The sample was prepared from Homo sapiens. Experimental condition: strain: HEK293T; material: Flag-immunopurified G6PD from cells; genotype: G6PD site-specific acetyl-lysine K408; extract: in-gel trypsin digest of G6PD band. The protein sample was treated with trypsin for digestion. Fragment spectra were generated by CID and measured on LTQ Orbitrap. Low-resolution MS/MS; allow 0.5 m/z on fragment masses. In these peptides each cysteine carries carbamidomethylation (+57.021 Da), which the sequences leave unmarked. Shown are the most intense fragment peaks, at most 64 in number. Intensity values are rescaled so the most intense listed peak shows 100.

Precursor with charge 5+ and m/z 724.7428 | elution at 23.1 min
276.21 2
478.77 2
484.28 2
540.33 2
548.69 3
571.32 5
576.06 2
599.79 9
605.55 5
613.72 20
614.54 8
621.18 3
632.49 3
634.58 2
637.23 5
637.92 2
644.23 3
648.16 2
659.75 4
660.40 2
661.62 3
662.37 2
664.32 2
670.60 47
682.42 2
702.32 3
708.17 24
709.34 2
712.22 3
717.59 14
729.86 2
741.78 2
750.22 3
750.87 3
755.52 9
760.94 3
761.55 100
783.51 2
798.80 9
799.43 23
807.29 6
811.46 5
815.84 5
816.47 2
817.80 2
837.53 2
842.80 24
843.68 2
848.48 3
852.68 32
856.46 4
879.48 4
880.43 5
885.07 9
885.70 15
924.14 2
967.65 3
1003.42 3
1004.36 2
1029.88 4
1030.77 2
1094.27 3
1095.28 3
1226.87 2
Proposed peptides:
- DVM[Oxidation]QNHLLQMLCLVAM[Oxidation]EKPASTNSDDVRDEK (70%)
- DVMQNHLLQM[Oxidation]LCLVAM[Oxidation]EKPASTNSDDVRDEK (20%)
The peaks do not settle the modification site.
Source protein: Glucose-6-phosphate 1-dehydrogenase (G6PD, P11413)
Residues: 258-288
Measured neutral mass: 3618.678 Da
Peaks accounted for for the leading candidate:
276.21  y2
761.55  y6
717.59  y13++
798.80  y21+++
885.07  y23+++
967.65  b8
670.60  b11++
856.46  b14++
1094.27  b18++
613.72  b10++ or y16+++